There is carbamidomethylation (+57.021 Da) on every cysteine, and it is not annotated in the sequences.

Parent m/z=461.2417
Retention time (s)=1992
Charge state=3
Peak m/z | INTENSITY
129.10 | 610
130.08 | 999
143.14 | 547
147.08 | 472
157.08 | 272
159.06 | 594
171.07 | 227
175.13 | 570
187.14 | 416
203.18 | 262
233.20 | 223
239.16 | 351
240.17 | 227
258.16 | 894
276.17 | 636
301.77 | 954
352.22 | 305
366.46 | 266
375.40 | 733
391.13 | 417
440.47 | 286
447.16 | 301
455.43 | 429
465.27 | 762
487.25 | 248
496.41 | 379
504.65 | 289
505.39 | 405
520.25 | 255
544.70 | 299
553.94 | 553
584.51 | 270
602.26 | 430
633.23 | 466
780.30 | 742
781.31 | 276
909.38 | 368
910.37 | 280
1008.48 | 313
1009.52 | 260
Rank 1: HTLLHFLEDEK
Confidence in the match: 0.99
Modified residues: none
Explained intensity: 56%
Cleavages seen: 9 of 10
Observed mass: 1380.703 Da
Marked peaks: [(147.08, "y1"), (276.17, "y2"), (391.13, "y3"), (520.25, "y4"), (633.23, "y5"), (780.30, "y6"), (239.16, "b2"), (352.22, "b3"), (465.27, "b4"), (233.20, "b4++"), (602.26, "b5"), (301.77, "b5++"), (375.40, "b6++"), (496.41, "b8++"), (553.94, "b9++"), (129.10, "y1-H2O"), (366.46, "b6-H2O++"), (487.25, "b8-H2O++"), (544.70, "b9-H2O++"), (455.43, "parent-H2O+++"), (781.31, "y6 isotope")]

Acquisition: The study covers Homo sapiens and Human coronavirus OC43. Conditions of this sample: strain: HEK293; material: cells. The protease used was trypsin. Spectra were recorded on Orbitrap Fusion Lumos using HCD fragmentation. Low-resolution MS/MS; allow 0.5 m/z on fragment masses.